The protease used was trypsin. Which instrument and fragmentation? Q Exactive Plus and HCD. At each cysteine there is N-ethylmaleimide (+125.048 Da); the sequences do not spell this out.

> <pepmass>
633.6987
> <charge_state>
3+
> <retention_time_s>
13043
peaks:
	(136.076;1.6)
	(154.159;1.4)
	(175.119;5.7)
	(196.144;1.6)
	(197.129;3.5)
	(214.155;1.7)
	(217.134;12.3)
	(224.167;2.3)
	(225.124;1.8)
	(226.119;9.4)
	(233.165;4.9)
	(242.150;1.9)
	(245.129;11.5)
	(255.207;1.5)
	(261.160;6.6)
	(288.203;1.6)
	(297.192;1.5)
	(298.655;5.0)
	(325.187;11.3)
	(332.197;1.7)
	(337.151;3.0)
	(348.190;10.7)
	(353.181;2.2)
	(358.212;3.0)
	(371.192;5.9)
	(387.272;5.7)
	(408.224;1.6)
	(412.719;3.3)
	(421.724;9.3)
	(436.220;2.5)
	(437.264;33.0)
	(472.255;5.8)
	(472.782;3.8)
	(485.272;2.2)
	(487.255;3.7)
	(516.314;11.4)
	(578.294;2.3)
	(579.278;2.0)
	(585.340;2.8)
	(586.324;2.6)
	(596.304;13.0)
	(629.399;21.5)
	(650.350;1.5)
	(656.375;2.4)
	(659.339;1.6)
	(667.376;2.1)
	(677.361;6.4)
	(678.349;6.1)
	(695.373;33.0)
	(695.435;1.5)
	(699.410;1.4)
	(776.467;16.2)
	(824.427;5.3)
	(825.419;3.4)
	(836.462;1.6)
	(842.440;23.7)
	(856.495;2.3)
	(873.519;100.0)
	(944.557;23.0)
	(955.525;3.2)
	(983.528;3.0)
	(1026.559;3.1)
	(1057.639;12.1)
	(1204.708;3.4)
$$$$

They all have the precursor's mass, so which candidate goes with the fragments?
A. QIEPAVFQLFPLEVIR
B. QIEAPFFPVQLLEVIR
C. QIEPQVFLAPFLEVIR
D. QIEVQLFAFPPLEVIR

Answer C: QIEPQVFLAPFLEVIR. How many b and y ions does each candidate match? 10 for A, 7 for B, 19 for C and 7 for D.

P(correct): 99%
Identified fragments:
175.119: y1
288.203: y2
387.272: y3
516.314: y4
629.399: y5
776.467: y6
873.519: y7
437.264: y7(2+)
944.557: y8
472.782: y8(2+)
1057.639: y9
1204.708: y10
242.150: b2
371.192: b3
596.304: b5
695.373: b6
842.440: b7
955.525: b8
1026.559: b9
856.495: y7-NH3
225.124: b2-NH3
353.181: b3-H2O
578.294: b5-H2O
579.278: b5-NH3
677.361: b6-H2O
678.349: b6-NH3
824.427: b7-H2O
825.419: b7-NH3
214.155: a2
667.376: a6
217.134: internal PF-CO
226.119: internal PQ
233.165: internal FL-CO
245.129: internal PF
261.160: internal FL
325.187: internal PQV
332.197: internal FLA
358.212: internal PFL
472.255: internal PQVF
487.255: internal PFLE
585.340: internal PQVFL
586.324: internal PFLEV
656.375: internal PQVFLA
699.410: internal PFLEVI